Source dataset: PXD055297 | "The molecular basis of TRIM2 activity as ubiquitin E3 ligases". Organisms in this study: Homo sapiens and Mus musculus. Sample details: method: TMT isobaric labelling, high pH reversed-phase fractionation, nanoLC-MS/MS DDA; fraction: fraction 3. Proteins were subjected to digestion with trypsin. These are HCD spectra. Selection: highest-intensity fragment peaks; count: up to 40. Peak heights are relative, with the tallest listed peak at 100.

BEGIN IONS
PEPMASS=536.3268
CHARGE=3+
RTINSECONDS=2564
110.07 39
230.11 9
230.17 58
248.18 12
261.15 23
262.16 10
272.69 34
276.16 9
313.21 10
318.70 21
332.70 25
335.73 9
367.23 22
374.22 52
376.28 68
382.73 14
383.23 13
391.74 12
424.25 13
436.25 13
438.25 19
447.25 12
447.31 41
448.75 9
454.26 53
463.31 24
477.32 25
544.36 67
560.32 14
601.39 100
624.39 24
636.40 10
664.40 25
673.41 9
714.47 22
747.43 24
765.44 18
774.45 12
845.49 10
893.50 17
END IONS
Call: (tmt)-HSPLTQLGPAK(tmt)
Confidence in the match: 0.99
Modified residues: a TMT 6/10/11-plex tag on the N-terminus and a TMT 6/10/11-plex tag on K11
Calculated mass: 1605.9608 Da
Share of listed intensity explained: 75%
Source protein: Small ribosomal subunit protein bS1m (Mrps28, Q9CY16)
Position in protein: 85-95
Order not fixed by the main ion series: none
Peak identities: y1 +K(tmt) = 376.28; y2 +A = 447.31; y3 +P = 544.36; y3++ = 272.69; y4 +G = 601.39; y5 +L = 714.47; b1 +(tmt)-H = 367.23; b2 +S = 454.26; b3++ +P = 276.16; b4 +L = 664.40; b4++ = 332.70; b5 +T = 765.44; b5++ = 383.23; b6 +Q = 893.50; b6++ = 447.25; b2-H2O = 436.25; b5-H2O = 747.43; b5-H2O++ = 374.22; b6-H2O++ = 438.25; a4 = 636.40; internal-TQ = 230.11; imm H = 110.07; intact tag = 230.17